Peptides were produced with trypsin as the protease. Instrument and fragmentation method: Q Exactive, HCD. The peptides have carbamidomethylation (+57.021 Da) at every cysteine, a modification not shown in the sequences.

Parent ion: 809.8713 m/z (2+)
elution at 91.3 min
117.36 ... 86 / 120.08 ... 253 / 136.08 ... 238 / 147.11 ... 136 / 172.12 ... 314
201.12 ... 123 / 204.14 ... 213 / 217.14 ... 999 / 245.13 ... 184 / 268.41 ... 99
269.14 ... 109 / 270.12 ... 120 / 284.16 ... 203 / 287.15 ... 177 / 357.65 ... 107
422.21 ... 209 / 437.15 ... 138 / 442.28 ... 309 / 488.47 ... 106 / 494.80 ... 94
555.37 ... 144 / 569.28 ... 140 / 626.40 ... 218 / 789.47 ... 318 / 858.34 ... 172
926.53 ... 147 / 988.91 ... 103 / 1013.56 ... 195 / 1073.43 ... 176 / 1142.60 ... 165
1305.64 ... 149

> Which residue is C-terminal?
That is lysine (K).

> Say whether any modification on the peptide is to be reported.
Modifications to report: none.

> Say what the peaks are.
- a(2), 217.14
- F immonium, 120.08
- y(2), 204.14
- y(4), 422.21
- b(2), 245.13
- y(9), 1073.43
- y(7), 858.34
- y(5), 569.28
- int CEF, 437.15
- y(1), 147.11
- int LS, 201.12

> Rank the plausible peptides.
MLSTLSQCEFSMGK
Confidence in the match: 99%
Close rivals: -

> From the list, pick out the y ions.
y1, y2, y4, y5, y7 and y9.

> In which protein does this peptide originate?
THO complex subunit 7 (THOC7, Q6I9Y2), residues 53 to 66.

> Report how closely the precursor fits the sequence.
The m/z should be 809.8673 in theory, so the error is +4.9 ppm.